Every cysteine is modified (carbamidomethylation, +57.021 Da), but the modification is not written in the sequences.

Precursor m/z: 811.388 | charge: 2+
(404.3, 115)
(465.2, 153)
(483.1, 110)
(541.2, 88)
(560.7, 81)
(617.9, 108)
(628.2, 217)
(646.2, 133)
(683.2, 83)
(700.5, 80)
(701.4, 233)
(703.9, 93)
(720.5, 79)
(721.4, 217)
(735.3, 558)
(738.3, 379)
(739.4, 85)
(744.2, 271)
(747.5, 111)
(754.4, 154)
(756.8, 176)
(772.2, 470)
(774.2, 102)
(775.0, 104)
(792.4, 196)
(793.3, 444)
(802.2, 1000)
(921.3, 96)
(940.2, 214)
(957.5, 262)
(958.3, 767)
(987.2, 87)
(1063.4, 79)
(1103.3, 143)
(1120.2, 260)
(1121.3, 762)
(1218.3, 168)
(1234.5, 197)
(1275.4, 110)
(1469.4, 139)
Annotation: 404.3 = y4, 541.2 = y5, 701.4 = y6, 772.2 = y7, 958.3 = y8, 1121.3 = y9, 1234.5 = y10, 617.9 = y10(2+), 703.9 = y12(2+), 747.5 = y13(2+), 921.3 = b9, 1218.3 = b11, 1275.4 = b12, 1469.4 = b14, 735.3 = b14(2+), 683.2 = y6-18, 738.3 = y13-18(2+), 483.1 = b6-18, 646.2 = b7-18, 1063.4 = b10-18, 802.2 = precursor-18(2+)
Peptide: AGSTALYWACHGGHK[+6.0201]
Estimated confidence: 0.99
Elemental formula: C65[13C]6H102N22O20S
Theoretical neutral mass: 1620.7563 Da
Share of listed intensity explained: 64%
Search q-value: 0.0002
Protein match: Osteoclast-stimulating factor 1 (Ostf1, Q62422)
Residues: 105-119
Protein's organism: Mus musculus
Neutral mass: 1620.761 Da
Order not fixed by the main ion series: A1-G2, T4-A5, G13-H14

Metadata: Origin (species): Mus musculus. The sample: strain: TtT/GF; material: cultured cells; silac mix: vehicle (light) and SB431542 TGFβ receptor I inhibitor (heavy); fraction: fraction 22. The proteins had been digested by trypsin. The mass spectrometer used for acquisition was LTQ Orbitrap. Fragment masses are of low resolution, good to about 0.5 m/z.